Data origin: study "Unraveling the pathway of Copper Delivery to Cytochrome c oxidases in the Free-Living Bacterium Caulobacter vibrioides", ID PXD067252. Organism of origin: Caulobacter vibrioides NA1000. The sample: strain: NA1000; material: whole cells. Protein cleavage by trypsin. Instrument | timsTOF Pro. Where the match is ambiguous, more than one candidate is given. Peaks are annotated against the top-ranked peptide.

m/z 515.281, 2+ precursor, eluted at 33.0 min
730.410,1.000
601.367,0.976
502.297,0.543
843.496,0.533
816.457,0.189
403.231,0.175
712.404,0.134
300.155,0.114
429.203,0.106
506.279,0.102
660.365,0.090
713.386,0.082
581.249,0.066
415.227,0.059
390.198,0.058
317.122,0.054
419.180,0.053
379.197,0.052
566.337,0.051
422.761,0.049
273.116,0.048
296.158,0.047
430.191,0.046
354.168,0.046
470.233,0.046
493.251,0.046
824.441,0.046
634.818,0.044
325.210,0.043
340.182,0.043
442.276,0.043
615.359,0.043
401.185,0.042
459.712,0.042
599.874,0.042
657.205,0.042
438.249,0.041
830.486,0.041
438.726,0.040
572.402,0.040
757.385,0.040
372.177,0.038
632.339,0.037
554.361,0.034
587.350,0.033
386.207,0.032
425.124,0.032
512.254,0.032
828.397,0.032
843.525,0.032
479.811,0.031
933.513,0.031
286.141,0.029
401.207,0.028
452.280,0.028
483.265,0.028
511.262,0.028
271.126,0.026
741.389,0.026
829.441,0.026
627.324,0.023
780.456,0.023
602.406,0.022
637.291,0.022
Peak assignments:
- y6, 730.410
- y5, 601.367
- y4, 502.297
- y7, 843.496
- y3, 403.231
- y6-H2O, 712.404
- b3, 300.155
- b4, 429.203
- precursor-H2O^2, 506.279
- y6-NH3, 713.386
- y2-NH3, 273.116
- internal-ELE-H2O, 354.168
- internal-ELE, 372.177
- y3-NH3, 386.207
Possible sequences:
1. GELEVVIDR [very high]
Mods: none
Elemental formula: C44H76N12O16
Cleavages seen: 5 of 8
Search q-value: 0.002
From protein: Quinone oxidoreductase (CCNA_01640, A0A0H3C737)
Protein positions: 285-293
Species: Caulobacter vibrioides
Residues whose order the peaks leave open: G1-E2, I7-R9